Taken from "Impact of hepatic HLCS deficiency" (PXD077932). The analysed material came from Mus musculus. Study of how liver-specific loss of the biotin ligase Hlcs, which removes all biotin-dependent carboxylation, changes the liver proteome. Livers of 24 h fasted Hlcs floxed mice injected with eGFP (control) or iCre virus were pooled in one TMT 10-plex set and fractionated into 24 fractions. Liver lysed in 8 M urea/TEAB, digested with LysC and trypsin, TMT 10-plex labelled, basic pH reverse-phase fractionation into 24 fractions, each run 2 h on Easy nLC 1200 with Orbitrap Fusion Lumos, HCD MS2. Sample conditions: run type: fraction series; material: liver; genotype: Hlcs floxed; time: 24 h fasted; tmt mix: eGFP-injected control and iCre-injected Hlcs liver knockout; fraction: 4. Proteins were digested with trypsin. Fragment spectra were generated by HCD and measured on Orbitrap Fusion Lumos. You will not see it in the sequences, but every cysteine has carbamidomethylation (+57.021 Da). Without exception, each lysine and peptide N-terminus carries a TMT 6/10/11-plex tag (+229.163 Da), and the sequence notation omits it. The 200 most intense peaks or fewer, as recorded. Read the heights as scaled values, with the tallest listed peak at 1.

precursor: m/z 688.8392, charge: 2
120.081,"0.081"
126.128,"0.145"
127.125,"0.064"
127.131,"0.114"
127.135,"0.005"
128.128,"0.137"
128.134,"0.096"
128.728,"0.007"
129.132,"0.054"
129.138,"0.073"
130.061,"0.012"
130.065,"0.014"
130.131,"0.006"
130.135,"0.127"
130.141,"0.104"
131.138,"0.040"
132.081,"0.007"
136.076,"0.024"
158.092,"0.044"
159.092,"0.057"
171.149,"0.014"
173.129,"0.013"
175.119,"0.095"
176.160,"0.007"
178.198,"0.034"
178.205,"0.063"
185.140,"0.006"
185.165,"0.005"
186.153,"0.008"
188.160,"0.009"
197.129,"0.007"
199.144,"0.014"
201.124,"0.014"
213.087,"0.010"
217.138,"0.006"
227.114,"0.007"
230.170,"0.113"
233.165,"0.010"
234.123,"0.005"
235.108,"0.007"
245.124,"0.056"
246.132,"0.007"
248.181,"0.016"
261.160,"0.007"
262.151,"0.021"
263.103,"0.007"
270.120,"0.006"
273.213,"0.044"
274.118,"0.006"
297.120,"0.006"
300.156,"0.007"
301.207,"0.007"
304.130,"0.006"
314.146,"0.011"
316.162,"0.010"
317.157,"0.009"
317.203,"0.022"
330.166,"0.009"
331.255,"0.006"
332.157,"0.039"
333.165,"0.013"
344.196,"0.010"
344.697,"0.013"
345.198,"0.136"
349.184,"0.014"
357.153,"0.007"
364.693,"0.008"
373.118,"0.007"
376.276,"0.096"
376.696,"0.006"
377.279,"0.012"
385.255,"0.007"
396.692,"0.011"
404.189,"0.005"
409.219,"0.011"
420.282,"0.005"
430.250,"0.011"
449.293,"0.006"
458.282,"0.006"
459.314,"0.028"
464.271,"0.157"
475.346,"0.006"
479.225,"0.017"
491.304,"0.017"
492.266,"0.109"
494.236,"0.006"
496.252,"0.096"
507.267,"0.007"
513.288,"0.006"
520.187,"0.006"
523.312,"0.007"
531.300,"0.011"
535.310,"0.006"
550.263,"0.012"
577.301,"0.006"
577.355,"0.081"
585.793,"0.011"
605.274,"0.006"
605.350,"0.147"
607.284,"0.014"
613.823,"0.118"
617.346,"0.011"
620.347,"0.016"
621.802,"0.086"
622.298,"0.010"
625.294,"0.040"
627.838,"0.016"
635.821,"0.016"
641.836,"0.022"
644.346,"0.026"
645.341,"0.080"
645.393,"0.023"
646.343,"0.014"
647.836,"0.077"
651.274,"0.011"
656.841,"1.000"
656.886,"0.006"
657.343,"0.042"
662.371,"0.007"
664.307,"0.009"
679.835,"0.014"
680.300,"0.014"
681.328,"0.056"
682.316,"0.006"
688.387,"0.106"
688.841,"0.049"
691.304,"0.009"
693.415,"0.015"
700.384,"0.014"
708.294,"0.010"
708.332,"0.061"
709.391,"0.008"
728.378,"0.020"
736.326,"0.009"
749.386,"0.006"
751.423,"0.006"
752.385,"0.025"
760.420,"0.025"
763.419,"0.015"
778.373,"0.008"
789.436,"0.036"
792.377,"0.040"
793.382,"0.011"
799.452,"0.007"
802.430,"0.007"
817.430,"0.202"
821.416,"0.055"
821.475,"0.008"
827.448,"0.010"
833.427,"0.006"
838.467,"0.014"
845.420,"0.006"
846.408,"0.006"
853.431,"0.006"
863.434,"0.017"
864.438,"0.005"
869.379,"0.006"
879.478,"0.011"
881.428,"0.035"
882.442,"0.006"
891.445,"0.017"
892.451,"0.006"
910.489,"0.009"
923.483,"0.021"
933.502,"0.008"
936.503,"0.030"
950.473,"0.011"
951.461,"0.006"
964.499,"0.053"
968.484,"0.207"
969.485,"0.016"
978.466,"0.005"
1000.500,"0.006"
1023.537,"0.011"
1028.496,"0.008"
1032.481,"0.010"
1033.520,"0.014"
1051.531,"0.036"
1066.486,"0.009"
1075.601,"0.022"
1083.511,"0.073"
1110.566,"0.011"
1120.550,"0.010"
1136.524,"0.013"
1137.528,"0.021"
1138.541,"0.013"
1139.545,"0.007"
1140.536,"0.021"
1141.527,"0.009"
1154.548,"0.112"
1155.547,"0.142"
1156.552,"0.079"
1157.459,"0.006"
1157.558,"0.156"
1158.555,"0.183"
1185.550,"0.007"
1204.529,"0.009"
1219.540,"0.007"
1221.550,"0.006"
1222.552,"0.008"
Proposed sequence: DFLM[Oxidation]EFSSR
Posterior probability: 99%
Close rivals: -
Mass error: -0.5 ppm; Explained intensity: 59%; Bonds covered: 8 of 8; Order taken from the database: none
What each peak is: 120.081 (imm. F) | 126.128 (tag reporter) | 127.125 (tag reporter) | 127.131 (tag reporter) | 127.135 (tag reporter) | 128.128 (tag reporter) | 128.134 (tag reporter) | 129.132 (tag reporter) | 129.138 (tag reporter) | 130.131 (tag reporter) | 130.135 (tag reporter) | 130.141 (tag reporter) | 131.138 (tag reporter) | 158.092 (y1-NH3) | 175.119 (y1) | 230.170 (intact tag) | 245.124 (y2-NH3) | 262.151 (y2) | 317.203 (a1) | 332.157 (y3-NH3) | 345.198 (b1) | 349.184 (y3) | 464.271 (a2) | 479.225 (y4-NH3) | 492.266 (b2) | 496.252 (y4) | 577.355 (a3) | 605.350 (b3) | 607.284 (y5-H2O) | 625.294 (y5) | 656.841 (parent-CH4SO²⁺) | 657.343 (parent-CH4SO²⁺ M+1) | 679.835 (parent-H2O²⁺) | 688.387 (b4-CH4SO) | 688.841 (parent²⁺) | 708.332 (y6-CH4SO) | 752.385 (b4) | 817.430 (b5-CH4SO) | 821.416 (y7-CH4SO) | 853.431 (a5) | 881.428 (b5) | 964.499 (b6-CH4SO) | 968.484 (y8-CH4SO) | 969.485 (y8-CH4SO M+1) | 1000.500 (a6) | 1028.496 (b6) | 1032.481 (y8) | 1051.531 (b7-CH4SO)